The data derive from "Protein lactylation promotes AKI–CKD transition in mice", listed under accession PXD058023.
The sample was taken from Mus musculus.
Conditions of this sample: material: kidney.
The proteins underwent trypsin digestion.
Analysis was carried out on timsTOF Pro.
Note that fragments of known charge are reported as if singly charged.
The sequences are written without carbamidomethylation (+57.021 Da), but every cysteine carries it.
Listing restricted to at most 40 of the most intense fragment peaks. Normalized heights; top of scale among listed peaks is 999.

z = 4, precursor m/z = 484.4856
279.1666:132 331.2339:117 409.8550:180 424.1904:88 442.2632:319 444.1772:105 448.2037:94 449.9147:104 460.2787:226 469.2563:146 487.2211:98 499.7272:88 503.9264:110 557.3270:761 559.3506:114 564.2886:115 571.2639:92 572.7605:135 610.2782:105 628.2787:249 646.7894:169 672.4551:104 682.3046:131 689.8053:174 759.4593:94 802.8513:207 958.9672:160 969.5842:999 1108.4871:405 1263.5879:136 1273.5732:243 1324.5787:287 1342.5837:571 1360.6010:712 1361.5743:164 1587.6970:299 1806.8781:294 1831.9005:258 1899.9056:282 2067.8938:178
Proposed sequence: EDYK[+86.0368]FHHTFSPEIAK (speculative)
Measured neutral mass: 1933.913 Da
What each peak is: 331.2339: y3, 460.2787: y4, 557.3270: y5, 279.1666: y5 2+, 564.2886: y13 3+, 572.7605: b8 2+, 689.8053: b10 2+, 802.8513: b12 2+, 442.2632: y4-H2O, 1273.5732: b9-H2O, 1360.6010: b10-H2O, 1361.5743: b10-NH3